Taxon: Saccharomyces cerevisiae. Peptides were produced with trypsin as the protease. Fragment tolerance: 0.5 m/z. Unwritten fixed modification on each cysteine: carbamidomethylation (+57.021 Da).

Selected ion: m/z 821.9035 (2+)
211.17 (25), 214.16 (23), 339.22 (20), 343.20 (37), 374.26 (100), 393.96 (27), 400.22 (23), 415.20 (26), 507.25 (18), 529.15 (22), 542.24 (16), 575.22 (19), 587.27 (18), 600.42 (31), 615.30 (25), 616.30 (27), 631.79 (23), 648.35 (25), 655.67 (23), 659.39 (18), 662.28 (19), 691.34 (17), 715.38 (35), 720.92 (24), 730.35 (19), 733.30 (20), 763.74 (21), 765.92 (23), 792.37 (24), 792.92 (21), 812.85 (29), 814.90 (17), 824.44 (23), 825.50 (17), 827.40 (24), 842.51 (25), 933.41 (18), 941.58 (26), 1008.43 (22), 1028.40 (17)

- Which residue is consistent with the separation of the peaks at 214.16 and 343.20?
  For a gap of 129.04, the match is glutamate (E), with residue mass 129.04.

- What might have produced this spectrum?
  1) NVEDEDVNQIIQAR: 99%

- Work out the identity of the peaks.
  374.26 y3 | 343.20 b3 | 715.38 y12 2+ | 600.42 y5 | 812.85 parent-H2O 2+ | 941.58 y8 | 842.51 y7 | 214.16 b2 | 587.27 b5